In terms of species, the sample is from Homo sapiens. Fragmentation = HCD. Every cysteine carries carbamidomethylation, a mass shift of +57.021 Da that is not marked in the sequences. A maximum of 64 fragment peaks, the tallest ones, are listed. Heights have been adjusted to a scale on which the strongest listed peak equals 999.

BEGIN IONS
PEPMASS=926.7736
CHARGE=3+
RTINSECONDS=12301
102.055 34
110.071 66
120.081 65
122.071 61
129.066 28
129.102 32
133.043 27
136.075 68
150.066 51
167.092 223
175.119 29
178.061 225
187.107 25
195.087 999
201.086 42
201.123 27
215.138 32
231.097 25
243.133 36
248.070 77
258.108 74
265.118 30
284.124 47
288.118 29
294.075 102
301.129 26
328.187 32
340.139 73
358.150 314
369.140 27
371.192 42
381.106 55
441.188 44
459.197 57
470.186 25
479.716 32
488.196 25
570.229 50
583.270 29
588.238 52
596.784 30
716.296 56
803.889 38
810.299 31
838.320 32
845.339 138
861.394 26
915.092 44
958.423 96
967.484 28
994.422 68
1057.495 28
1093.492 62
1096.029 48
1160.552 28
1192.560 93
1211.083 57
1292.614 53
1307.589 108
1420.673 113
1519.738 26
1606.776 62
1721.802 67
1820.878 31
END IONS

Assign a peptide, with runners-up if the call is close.
GHYTEGAELVDSVLDVVRKEAESCD 99%

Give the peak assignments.
b2 = 195.09 | b3 = 358.15 | a2 = 167.09 | b8 = 845.34 | y12 = 1420.67 | y11 = 1307.59 | y2 = 294.08 | b9 = 958.42 | y10 = 1192.56 | int(SC) = 248.07 | int(EGA) = 258.11 | b3-H2O = 340.14 | imm. Y = 136.08 | y8 = 994.42 | y15 = 1721.80 | imm. H = 110.07 | y9 = 1093.49 | y14 = 1606.78 | y22(2+) = 1211.08 | b4 = 459.20 | b7 = 716.30 | y3 = 381.11 | y23(2+) = 1292.61 | b5 = 588.24 | b5-H2O = 570.23 | y20(2+) = 1096.03 | b4-H2O = 441.19 | int(AE) = 201.09 | int(GAEL) = 371.19 | y14(2+) = 803.89 | int(EL) = 243.13 | imm. E = 102.06 | b9(2+) = 479.72 | int(LVD) = 328.19 | y7 = 838.32 | int(EL-CO) = 215.14 | y16 = 1820.88 | y10(2+) = 596.78 | int(YT) = 265.12 | int(TEG) = 288.12 | y17(2+) = 967.48 | int(GA) = 129.07 | y21(2+) = 1160.55 | b10 = 1057.50 | imm. C(cam) = 133.04 | y15(2+) = 861.39 | y13 = 1519.74 | int(HY) = 301.13 | int(SV) = 187.11 | int(TE) = 231.10

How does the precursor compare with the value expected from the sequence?
Against the calculated m/z of 926.7677, the error is +6.3 ppm.

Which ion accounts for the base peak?
It is b2 at m/z 195.087: the first 2 residues (GH), charge 1+.